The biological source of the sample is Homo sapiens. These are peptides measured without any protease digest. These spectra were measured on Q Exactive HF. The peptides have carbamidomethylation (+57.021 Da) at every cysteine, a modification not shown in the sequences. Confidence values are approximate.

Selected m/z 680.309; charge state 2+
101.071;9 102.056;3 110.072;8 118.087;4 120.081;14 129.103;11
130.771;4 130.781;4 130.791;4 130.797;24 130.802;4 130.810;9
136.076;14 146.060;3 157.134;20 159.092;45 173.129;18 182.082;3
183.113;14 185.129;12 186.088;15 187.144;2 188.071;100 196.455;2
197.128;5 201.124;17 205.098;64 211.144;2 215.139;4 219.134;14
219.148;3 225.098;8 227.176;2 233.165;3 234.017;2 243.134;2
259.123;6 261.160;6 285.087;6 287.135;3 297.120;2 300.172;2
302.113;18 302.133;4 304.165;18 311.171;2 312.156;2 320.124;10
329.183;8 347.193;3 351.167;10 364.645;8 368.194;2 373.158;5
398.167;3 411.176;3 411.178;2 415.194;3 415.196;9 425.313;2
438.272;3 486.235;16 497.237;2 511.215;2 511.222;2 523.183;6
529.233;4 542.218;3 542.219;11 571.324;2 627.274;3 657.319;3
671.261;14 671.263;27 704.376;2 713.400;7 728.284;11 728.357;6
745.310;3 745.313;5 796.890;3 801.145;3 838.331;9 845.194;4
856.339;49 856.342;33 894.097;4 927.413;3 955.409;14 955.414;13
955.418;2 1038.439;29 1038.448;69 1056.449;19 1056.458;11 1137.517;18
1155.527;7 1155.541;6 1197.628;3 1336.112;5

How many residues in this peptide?
Length: 11 residues.

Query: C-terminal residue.
W = tryptophan.

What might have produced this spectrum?
* HSWMEGQVTVW [99%]

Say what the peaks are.
1038.448 [b9-H2O], 205.098 [y1], 159.092 [immonium W], 856.342 [b7], 1137.517 [b10-H2O], 304.165 [y2], 671.261 [b5], 955.409 [b8], 728.284 [b6], 1056.458 [b9], 838.331 [b7-H2O], 101.071 [immonium Q], 110.072 [immonium H], 225.098 [b2], 329.183 [internal-QVT], 364.645 [b6++], 1155.527 [b10], 927.413 [a8], 102.056 [immonium E], 542.218 [b4], 311.171 [internal-QVT-H2O], 411.178 [b3]

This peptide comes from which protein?
Zinc finger protein 395 (ZNF395, Q9H8N7), residues 97 to 107.

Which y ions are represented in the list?
y1 and y2.

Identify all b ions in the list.
b2, b3, b4, b5, b6, b7, b8, b9 and b10.

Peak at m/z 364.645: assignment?
Peak at m/z 364.645, assigned b6++: the first 6 residues (HSWMEG), charge 2+.